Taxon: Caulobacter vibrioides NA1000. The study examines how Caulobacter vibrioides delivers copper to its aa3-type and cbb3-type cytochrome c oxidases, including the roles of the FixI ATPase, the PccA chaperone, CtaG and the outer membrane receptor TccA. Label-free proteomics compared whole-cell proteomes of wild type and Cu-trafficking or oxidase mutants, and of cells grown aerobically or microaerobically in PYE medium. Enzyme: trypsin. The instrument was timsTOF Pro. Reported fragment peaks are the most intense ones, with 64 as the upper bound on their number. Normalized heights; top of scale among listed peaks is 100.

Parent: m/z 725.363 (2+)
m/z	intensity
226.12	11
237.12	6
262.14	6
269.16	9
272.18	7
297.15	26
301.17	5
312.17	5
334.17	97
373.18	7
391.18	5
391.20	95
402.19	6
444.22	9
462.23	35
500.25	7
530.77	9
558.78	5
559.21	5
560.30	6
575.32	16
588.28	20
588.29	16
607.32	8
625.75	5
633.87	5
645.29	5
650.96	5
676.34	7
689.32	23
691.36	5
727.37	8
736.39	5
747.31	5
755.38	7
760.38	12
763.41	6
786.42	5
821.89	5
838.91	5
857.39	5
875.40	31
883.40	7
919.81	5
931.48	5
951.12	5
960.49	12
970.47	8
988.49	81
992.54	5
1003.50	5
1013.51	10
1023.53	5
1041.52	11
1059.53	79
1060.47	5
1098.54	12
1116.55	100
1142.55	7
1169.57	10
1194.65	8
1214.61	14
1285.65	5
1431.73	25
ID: KGC(cam)LETWIAGPAF
Assignment confidence: very strong, 99%
Other contenders: -
Molecular formula: C67H100N16O18S | Matched intensity: 67% | Backbone bonds with an ion: 7 of 12 | Protein match: Glucokinase (CCNA_02549, A0A0H3CAT2) | Protein's organism: Caulobacter vibrioides | Cleavage: one end was not made by the enzyme | Residues whose order the peaks leave open: K1-E5, A12-F13
Interpreted peaks:
226.12: int AGP
237.12: y2
334.17: y3
373.18: y4-H2O
391.20: y4
462.23: y5
558.78: b10++
575.32: y6
588.28: b5
607.32: b11++
689.32: b6
857.39: b7-H2O
875.40: b7
960.49: a8
970.47: b8-H2O
988.49: b8
1041.52: b9-H2O
1059.53: b9
1098.54: b10-H2O
1116.55: b10